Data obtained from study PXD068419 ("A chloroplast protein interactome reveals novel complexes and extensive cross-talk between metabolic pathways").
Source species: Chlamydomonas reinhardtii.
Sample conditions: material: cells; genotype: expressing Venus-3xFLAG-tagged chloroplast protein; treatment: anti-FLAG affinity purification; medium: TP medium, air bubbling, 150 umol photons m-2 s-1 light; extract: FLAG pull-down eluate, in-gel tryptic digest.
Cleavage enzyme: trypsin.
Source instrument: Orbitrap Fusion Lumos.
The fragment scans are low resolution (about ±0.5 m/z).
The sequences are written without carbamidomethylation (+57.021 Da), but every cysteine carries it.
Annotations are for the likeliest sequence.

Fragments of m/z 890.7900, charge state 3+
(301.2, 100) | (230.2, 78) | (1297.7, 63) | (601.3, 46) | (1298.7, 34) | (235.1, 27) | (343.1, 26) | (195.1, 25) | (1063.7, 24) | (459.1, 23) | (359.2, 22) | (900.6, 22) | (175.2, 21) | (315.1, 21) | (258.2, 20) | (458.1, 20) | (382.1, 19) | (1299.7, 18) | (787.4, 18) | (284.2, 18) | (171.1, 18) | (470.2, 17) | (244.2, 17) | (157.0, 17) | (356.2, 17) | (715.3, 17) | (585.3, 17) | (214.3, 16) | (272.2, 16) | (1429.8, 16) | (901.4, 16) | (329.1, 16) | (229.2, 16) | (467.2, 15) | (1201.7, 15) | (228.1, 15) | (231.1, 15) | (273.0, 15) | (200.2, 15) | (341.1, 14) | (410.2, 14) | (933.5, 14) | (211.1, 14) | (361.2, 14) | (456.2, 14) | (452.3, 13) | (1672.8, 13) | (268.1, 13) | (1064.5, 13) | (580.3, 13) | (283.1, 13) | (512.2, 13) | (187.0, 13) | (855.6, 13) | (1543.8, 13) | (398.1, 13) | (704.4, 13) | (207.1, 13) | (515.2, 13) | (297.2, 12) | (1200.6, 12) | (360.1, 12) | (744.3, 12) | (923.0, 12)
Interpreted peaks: 301.2 (b3); 230.2 (b2); 1297.7 (y11); 601.3 (y5); 1298.7 (y11 M+1); 1063.7 (y9); 359.2 (y3); 900.6 (y8); 175.2 (y1); 787.4 (y7); 284.2 (b3-17); 470.2 (b5-17 or y4-18); 157.0 (y1-18); 901.4 (y8 M+1); 933.5 (b19-18(2+)); 1064.5 (y9 M+1); 283.1 (b3-18); 1543.8 (y13); 1200.6 (y10)
Possible sequences:
1. TQAVSGLGLTAGADMPHYLADLEAIR: 0.99
Modified residues: none; Formula: C116H188N32O38S; Calculated mass: 2669.3483 Da; Intensity explained: 44%; Cleavages seen: 11 of 25; Taxon: Chlamydomonas reinhardtii